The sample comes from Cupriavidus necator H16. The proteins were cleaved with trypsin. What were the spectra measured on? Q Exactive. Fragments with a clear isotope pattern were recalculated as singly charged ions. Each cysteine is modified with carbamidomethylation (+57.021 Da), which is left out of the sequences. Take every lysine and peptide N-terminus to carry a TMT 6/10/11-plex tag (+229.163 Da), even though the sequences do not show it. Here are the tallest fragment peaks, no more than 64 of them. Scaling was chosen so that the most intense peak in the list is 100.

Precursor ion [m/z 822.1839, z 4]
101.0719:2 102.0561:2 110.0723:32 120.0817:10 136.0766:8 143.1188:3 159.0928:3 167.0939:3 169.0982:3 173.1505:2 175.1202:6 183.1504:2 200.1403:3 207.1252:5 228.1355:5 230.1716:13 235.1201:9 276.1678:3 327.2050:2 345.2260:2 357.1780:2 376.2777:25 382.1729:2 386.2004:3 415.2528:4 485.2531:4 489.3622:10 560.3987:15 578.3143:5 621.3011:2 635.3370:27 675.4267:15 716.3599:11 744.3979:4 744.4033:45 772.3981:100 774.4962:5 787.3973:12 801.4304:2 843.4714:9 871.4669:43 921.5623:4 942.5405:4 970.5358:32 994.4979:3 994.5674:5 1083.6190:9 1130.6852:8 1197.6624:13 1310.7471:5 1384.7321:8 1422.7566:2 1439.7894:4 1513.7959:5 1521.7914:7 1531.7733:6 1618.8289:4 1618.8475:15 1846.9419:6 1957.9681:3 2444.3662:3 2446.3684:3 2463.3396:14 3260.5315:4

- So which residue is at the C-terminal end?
  Residue: lysine (K).

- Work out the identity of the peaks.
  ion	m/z
y1 +K	376.2777
y2 +I	489.3622
y3 +A	560.3987
y4 +D	675.4267
y5 +V	774.4962
y6 +F	921.5623
y11	1384.7321
y12 +H	1521.7914
y13 +P	1618.8475
y15 +PM	1846.9419
b2 +GQ	415.2528
b3 +Y	578.3143
b4 +G	635.3370
b5 +H	772.3981
b6 +V	871.4669
b7 +V	970.5358
b8 +L	1083.6190
b9 +N	1197.6624
b10 +L	1310.7471
b11 +E	1439.7894
y16-H2O	1957.9681
b11-NH3	1422.7566
a5	744.4033
a6	843.4714
a7	942.5405
internal LN-CO	200.1403
internal PH-CO	207.1252
internal LN	228.1355
internal PH	235.1201
internal VLN	327.2050
internal NLE	357.1780
Q immonium	101.0719
E immonium	102.0561
H immonium	110.0723
F immonium	120.0817
Y immonium	136.0766
cleaved tag	230.1716

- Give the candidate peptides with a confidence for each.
  GQYGHVVLNLEPMPHGGGYEFVDAIK [99%]

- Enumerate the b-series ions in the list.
  b2, b3, b4, b5, b6, b7, b8, b9, b10 and b11.